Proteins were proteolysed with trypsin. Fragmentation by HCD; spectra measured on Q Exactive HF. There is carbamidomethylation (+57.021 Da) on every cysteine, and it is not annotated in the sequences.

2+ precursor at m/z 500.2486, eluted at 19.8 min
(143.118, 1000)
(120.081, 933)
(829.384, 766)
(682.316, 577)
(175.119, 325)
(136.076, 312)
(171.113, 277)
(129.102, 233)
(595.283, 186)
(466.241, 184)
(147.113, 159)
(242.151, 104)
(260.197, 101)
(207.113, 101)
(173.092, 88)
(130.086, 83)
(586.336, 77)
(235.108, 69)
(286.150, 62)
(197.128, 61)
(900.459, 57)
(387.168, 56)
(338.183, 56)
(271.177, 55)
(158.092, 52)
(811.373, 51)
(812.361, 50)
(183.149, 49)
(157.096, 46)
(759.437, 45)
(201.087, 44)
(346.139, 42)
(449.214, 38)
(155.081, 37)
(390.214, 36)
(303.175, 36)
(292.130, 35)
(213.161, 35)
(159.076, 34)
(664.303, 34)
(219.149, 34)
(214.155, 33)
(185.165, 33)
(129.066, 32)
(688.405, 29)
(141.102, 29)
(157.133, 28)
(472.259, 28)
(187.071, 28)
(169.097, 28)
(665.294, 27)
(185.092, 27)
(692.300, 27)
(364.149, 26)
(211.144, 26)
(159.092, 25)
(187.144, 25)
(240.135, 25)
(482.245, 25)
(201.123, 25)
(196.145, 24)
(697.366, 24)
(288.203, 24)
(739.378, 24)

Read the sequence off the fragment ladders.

With m/z 500.2486 and charge 2+, the precursor has a neutral mass of 998.483 Da.

The y series is read from the C-terminus and starts from water plus a proton (19.018):
y1 175.119: +156.101 = R
y2 303.175: +128.056 = Q
y3 466.241: +163.066 = Y
y4 595.283: +129.042 = E
y5 682.316: +87.033 = S
y6 829.384: +147.068 = F
Step from the last y ion to MH+: 170.11 = possibly A + V, or G + L/I

Putting the steps together: <gap 170.11>FSEYQR. This is not a full sequence.

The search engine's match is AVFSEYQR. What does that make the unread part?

170.11: AV, 170.106 by calculation
Its calculated mass is 998.482 Da, and the precursor gives 998.483.

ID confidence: 0.99
Explained peaks: 175.119 y1, 303.175 y2, 466.241 y3, 595.283 y4, 682.316 y5, 829.384 y6, 171.113 b2, 158.092 y1-NH3, 286.150 y2-NH3, 449.214 y3-NH3, 664.303 y5-H2O, 665.294 y5-NH3, 811.373 y6-H2O, 812.361 y6-NH3, 143.118 a2, 207.113 internal FS-CO, 235.108 internal FS, 292.130 internal YQ, 346.139 internal FSE-H2O, 364.149 internal FSE, 120.081 immonium F, 136.076 immonium Y